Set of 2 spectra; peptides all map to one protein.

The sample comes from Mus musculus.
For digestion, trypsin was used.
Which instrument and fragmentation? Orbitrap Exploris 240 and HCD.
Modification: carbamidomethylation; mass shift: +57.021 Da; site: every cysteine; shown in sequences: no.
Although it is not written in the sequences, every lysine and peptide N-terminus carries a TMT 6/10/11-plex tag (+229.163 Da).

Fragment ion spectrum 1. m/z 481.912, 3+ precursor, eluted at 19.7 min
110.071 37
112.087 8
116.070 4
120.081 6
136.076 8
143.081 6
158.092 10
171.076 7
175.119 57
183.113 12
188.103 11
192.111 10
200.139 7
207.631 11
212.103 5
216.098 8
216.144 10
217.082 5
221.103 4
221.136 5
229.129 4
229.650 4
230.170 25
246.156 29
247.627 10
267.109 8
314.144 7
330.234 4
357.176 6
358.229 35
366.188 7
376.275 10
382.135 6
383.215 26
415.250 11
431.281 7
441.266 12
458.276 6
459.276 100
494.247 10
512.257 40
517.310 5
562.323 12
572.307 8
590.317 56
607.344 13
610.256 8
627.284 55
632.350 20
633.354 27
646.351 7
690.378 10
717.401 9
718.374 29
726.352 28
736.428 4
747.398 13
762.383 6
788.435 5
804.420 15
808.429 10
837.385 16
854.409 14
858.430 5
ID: QTMQVDEHAR
Est. probability: 0.99
Peak labels: imm. H 110.071; imm. R-NH3 112.087; y1-NH3 158.092; y1 175.119; y3²⁺ 192.111; y2-NH3 229.129; tag ion 230.170; y2 246.156; y4-H2O²⁺ 247.627; int(EH) 267.109; y5²⁺ 314.144; a1 330.234; b1 358.229; y3-NH3 366.188; int(DEH) 382.135; y3 383.215; a2 431.281; b2-H2O 441.266; b2 459.276; y4-H2O 494.247; y4 512.257; a3 562.323; b3-H2O 572.307; b3 590.317; y5-NH3 610.256; y5 627.284; a4 690.378; b4 718.374; y6 726.352; y7-NH3 837.385; y7 854.409

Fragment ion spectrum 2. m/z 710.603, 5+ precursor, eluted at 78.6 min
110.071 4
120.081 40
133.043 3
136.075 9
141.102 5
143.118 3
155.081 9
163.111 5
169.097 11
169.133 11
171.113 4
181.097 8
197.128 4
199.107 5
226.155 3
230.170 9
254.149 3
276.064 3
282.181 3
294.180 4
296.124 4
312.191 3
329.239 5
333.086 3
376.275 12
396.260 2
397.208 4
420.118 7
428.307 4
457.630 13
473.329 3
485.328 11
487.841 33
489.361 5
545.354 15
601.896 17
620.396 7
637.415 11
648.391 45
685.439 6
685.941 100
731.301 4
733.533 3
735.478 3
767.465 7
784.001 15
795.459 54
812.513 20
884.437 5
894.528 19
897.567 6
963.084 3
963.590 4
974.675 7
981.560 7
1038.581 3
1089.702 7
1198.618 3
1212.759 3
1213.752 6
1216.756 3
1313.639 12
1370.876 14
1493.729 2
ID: VVGYFVSGCDPTIMGIGPVPAIN(deam)GALKK
Est. probability: 0.99
Peak labels: imm. F 120.081; imm. C(cam) 133.043; imm. Y 136.075; int(PA-CO) 141.102; int(GI-CO) 143.118; int(GP) 155.081; int(PA) 169.097; int(PV-CO) 169.133; int(GI) 171.113; int(PT-H2O) 181.097; int(PV) 197.128; int(PT) 199.107; tag ion 230.170; int(GPV) 254.149; int(CD) 276.064; int(PAI) 282.181; int(PVP) 294.180; int(PTI) 312.191; b1 329.239; int(GCD) 333.086; y1 376.275; int(PAIN(deam)) 397.208; int(SGCD) 420.118; b2 428.307; y9³⁺ 457.630; b3 485.328; y5²⁺ 487.841; y6²⁺ 545.354; y7²⁺ 601.896; a4 620.396; y8²⁺ 637.415; b4 648.391; y9²⁺ 685.941; y2 733.533; y10²⁺ 735.478; a5 767.465; y11²⁺ 784.001; b5 795.459; y12²⁺ 812.513; b6 894.528; y14²⁺ 897.567; y15²⁺ 963.084; y15²⁺ isotope 963.590; y5 974.675; b7 981.560; b8 1038.581; y6 1089.702; b9 1198.618; b10 1313.639; y9 1370.876; b12-H2O 1493.729

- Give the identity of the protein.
  3-ketoacyl-CoA thiolase, mitochondrial (Acaa2, Q8BWT1).

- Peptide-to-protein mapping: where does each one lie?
  QTMQVDEHAR (215-224), VVGYFVSGCDPTIMGIGPVPAINGALKK (279-306).

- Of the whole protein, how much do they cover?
  Of the 397 residues in the protein, the peptides cover 38, or 10%.